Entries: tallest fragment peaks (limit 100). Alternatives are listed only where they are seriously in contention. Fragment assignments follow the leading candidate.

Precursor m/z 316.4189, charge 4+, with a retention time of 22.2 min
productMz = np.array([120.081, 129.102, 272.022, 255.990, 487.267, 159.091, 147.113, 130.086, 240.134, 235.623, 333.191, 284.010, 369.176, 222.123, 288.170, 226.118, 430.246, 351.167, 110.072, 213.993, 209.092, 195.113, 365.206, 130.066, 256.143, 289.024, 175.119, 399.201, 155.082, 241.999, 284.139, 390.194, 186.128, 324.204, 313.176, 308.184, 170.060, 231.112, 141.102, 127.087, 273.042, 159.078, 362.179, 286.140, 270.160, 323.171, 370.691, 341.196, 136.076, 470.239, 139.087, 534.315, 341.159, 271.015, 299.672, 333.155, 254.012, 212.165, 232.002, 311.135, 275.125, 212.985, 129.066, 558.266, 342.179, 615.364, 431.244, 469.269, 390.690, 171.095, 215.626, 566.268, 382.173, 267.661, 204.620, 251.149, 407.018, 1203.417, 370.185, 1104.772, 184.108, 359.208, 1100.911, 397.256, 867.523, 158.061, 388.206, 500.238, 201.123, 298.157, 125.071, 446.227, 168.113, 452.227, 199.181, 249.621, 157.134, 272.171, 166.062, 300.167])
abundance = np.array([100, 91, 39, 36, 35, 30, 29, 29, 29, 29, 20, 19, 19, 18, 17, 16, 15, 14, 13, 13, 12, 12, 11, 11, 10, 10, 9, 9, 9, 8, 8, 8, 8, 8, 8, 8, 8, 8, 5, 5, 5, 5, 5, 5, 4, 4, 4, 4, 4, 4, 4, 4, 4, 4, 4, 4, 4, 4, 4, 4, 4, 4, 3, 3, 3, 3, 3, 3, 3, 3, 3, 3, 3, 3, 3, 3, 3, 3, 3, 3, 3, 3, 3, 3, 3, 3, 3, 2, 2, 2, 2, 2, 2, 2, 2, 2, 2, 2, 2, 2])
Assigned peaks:
147.11  y1 +K
333.19  y2 +W
430.25  y3 +P
215.63  y3²⁺
487.27  y4 +G
615.36  y5 +K
308.18  y5²⁺
365.21  y6²⁺ +N
129.10  y1-H2O
130.09  y1-NH3
470.24  y4-NH3
235.62  y4-NH3²⁺
299.67  y5-NH3²⁺
240.13  b2-H2O
369.18  b3-H2O
300.17  int NKG
341.16  int GPW
120.08  imm(F)
159.09  imm(W)
First choice: EKEFNKGPWK, 0.99
Modifications: none
Monoisotopic mass: 1261.6455 Da
Explained intensity: 48%
From protein: DNA damage-binding protein 1 (DDB1, Q16531)
Protein positions: 199-208
Precursor neutral mass: 1261.646 Da
Residues whose order the peaks leave open: E1-F4

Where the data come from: The specimen is from Homo sapiens. The digesting enzyme was trypsin. Fragmentation by HCD.